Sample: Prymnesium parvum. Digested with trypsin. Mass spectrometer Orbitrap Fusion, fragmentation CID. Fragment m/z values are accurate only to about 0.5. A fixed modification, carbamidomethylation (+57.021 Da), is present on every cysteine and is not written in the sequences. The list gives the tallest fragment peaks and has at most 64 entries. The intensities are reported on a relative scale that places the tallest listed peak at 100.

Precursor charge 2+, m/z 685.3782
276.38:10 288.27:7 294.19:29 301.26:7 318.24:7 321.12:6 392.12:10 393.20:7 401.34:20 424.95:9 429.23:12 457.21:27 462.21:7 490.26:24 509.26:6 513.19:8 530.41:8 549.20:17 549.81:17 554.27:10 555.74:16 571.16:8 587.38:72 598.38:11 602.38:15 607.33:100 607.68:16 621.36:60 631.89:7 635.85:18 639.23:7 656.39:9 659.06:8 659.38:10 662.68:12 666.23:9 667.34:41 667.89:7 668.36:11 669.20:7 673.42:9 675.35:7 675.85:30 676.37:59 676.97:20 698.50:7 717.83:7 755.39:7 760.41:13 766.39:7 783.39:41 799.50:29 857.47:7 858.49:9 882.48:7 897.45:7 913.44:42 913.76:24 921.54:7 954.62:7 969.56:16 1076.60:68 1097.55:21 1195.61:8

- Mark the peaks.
  288.27 = y2 | 401.34 = y3 | 530.41 = y4 | 587.38 = y5 | 799.50 = y7 | 913.44 = y8 | 1076.60 = y9 | 607.33 = y10²⁺ | 635.85 = y11²⁺ | 294.19 = b3 | 457.21 = b4 | 571.16 = b5 | 783.39 = b7 | 969.56 = b9 | 1195.61 = b11 | 554.27 = b5-NH3 | 667.34 = b6-NH3 | 766.39 = b7-NH3 | 429.23 = a4 | 656.39 = a6 | 755.39 = a7 | 598.38 = b11²⁺ or y10-H2O²⁺ | 676.37 = prec-H2O²⁺

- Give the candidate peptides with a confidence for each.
  VGHYNLVGEIIR
Reliability: confident

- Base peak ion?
  m/z 607.33 is identified as y10²⁺, representing the last 10 residues (HYNLVGEIIR), charge 2+.

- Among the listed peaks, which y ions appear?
  y2, y3, y4, y5, y7, y8, y9, y10 and y11.

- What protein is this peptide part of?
  H(+)-transporting two-sector ATPase (AB1Y20_014614, A0AB34IDL3), residues 32 to 43.

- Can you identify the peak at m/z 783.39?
  That's b7 at m/z 783.39, in other words the first 7 residues (VGHYNLV), charge 1+.